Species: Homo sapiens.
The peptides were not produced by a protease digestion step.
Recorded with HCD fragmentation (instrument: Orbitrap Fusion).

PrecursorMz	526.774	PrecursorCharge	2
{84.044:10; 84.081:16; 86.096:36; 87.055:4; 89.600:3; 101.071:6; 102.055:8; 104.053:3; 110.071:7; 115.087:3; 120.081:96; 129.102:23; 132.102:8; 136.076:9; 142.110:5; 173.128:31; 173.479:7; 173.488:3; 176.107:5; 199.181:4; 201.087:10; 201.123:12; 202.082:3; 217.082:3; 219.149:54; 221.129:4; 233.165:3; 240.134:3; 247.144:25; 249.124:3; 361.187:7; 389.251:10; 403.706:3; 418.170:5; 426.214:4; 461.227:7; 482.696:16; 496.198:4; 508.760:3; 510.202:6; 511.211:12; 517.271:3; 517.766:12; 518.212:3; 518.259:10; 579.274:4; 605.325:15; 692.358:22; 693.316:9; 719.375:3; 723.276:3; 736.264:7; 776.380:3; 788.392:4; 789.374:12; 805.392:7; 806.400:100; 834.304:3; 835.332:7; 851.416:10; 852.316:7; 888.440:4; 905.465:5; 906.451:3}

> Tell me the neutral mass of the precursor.
Multiplying (m/z − 1.00728) by 2 gives a neutral mass of 1051.533 Da.

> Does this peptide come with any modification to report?
No, none to report.

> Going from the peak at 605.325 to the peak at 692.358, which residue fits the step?
With a residue mass of 87.032, serine (S) matches the gap of 87.033.

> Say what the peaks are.
132.102  y1+
389.251  y3+
605.325  y5+
692.358  y6+
806.400  y7+
403.706  y7++
905.465  y8+
247.144  b2+
361.187  b3+
461.227  b8++
788.392  y7-H2O+
789.374  y7-NH3+
888.440  y8-NH3+
219.149  a2+
517.766  precursor-H2O++
518.259  precursor-NH3++
202.082  int NS
217.082  int SE
84.044  imm(E-H2O)
86.096  imm(L/I)
87.055  imm(N)
102.055  imm(E)
120.081  imm(F)

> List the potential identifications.
FVNSSETRL
Estimated confidence: firm

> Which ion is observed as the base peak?
The ion at m/z 806.400 is y7+, corresponding to the last 7 residues (NSSETRL), charge 1+.

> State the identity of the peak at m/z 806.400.
m/z 806.400: y7+, the last 7 residues (NSSETRL), charge 1+.

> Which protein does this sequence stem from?
CLIP-associating protein 1 (CLASP1, Q7Z460), residues 1014 to 1022.